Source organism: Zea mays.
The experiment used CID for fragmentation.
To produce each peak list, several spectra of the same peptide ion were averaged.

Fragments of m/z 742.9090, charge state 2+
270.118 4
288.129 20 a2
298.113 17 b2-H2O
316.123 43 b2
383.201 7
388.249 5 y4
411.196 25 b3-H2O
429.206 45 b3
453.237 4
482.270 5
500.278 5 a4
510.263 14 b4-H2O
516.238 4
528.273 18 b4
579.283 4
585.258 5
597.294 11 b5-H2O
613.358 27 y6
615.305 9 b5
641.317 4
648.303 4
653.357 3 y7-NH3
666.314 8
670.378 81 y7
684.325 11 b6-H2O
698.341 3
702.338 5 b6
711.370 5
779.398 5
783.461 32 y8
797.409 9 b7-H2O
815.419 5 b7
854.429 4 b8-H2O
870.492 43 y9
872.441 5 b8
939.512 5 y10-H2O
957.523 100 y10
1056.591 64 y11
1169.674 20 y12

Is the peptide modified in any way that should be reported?
No, none to report.

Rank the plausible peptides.
EWIVSSLGPQAVAK [almost certain]

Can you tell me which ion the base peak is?
Peak at m/z 957.523, assigned y10: the last 10 residues (SSLGPQAVAK), charge 1+.

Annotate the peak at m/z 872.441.
You are looking at b8 at m/z 872.441, which corresponds to the first 8 residues (EWIVSSLG), charge 1+.

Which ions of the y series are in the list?
y4, y6, y7, y8, y9, y10, y11 and y12.